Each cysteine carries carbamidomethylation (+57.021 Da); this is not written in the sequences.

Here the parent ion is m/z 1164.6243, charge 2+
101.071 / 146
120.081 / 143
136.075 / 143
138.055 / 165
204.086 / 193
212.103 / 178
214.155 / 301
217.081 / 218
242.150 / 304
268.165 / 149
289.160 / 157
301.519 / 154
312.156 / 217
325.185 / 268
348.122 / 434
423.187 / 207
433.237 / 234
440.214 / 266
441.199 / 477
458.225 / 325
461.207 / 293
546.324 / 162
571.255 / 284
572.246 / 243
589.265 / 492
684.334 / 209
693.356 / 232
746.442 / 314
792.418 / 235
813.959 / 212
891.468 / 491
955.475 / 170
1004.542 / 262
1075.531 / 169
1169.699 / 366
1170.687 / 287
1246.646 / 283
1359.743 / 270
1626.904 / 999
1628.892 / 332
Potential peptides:
- QISEMLPGILNQLGAESLSSLK | 90%
Mods: none
Elemental formula: C101H174N26O34S
Theoretical neutral mass: 2327.2406 Da
Matched intensity: 60%
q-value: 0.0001
Protein match: Transcription factor BTF3 (DPMN_192604, A0A9D3Y508)
Position in protein: 95-116
Observed mass: 2327.234 Da
Fragment annotation:
- a1, 101.071
- a2, 214.155
- internal-SE, 217.081
- b2, 242.150
- internal-LPG, 268.165
- b3-NH3, 312.156
- internal-SEM, 348.122
- b4-H2O, 440.214
- b4-NH3, 441.199
- b4, 458.225
- internal-ISEM, 461.207
- b5-H2O, 571.255
- b5-NH3, 572.246
- b5, 589.265
- b6-H2O, 684.334
- y16++, 813.959
- y9, 891.468
- y12, 1246.646
- y13, 1359.743
- y16, 1626.904

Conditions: The origin of the sample is Dreissena rostriformis bugensis. Sample conditions: material: digestive gland. Peptides were generated by digestion with trypsin. The mass spectrometer used for acquisition was Q Exactive HF-X.